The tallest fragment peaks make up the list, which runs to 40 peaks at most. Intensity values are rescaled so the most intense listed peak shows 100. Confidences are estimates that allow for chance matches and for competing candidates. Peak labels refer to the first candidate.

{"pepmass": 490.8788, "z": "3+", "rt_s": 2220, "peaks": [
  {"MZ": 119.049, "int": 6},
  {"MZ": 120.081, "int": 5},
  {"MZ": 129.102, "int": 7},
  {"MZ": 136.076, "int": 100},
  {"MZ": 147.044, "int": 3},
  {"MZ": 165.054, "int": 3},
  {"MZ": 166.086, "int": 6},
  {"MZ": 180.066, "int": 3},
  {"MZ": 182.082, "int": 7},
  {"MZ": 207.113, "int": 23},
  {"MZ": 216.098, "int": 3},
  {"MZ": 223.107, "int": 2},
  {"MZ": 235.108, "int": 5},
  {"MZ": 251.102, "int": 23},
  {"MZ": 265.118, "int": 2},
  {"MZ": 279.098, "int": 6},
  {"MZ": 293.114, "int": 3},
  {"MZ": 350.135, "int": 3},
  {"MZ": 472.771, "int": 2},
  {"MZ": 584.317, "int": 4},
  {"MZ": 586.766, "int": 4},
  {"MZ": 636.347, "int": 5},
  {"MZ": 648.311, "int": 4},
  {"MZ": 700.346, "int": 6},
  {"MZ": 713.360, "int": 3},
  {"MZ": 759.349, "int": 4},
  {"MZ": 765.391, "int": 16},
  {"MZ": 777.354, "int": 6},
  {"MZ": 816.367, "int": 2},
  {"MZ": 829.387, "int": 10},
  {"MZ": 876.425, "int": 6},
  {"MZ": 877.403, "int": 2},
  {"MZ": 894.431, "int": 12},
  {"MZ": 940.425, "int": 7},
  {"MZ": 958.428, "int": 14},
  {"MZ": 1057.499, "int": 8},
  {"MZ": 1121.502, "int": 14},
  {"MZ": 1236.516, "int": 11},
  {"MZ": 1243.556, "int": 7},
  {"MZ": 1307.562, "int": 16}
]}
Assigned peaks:
y1 +Y 182.082
y5 700.346
y6 +E 829.387
y7 +E 958.428
y8 +Y 1121.502
y9 +D 1236.516
y10 +A 1307.562
b2 +YA 235.108
b3 +D 350.135
y5-CH4SO 636.347
y6-CH4SO 765.391
y7-CH4SO 894.431
y7-H2O 940.425
y8-CH4SO 1057.499
y10-CH4SO 1243.556
a2 207.113
internal-DY-CO 251.102
internal-YE-CO 265.118
internal-DY 279.098
internal-YE 293.114
Imm-Y 136.076
Best match: YADYEESRM[Oxidation]KY
Confidence: 99%
PTMs: oxidation on M9 | Share of listed intensity explained: 80% | Precursor neutral mass: 1469.615 Da | Residues the ladder does not order: S7-K10

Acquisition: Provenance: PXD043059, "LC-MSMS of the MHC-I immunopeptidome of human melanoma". The origin of the sample is Homo sapiens. Experimental condition: extract: MHC class I immunoprecipitated peptides. The peptides under study were measured in the absence of a protease digestion step. For these measurements the instrument was orbitrap.